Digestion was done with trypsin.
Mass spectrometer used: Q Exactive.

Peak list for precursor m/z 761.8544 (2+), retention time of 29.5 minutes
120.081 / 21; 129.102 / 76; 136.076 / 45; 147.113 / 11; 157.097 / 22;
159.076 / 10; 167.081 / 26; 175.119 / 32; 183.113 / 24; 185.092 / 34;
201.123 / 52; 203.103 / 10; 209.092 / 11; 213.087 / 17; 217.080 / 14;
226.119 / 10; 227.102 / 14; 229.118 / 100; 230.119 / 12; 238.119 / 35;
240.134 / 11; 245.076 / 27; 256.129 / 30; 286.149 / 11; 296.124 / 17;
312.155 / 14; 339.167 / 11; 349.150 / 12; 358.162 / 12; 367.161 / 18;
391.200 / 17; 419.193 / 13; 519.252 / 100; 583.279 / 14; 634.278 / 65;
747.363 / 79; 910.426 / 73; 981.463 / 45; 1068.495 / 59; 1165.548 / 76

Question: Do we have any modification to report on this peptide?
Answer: Nope.

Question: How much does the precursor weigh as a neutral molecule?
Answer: That works out to 1521.694 Da: (m/z − 1.00728) × 2.

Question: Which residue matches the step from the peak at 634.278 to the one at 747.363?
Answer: The observed gap, 113.085, agrees with the residue mass of leucine or isoleucine (L/I), 113.084.

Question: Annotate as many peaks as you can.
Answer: {"175.12": "y1 +R", "519.25": "y4 +SEQ", "634.28": "y5 +D", "747.36": "y6 +L", "910.43": "y7 +Y", "981.46": "y8 +A", "1068.50": "y9 +S", "1165.55": "y10 +P", "583.28": "y10^2", "229.12": "b2 +ID", "358.16": "b3 +E", "286.15": "y2-NH3", "201.12": "a2", "157.10": "PS-CO internal", "159.08": "SA internal", "167.08": "PS-H2O internal", "185.09": "PS internal", "209.09": "EP-H2O internal", "217.08": "SE internal", "227.10": "EP internal", "238.12": "PSA-H2O internal", "245.08": "DE internal", "256.13": "PSA internal", "419.19": "PSAY internal", "136.08": "Imm-Y"}

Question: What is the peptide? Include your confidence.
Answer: IDEPSAYLDSEQR (0.99)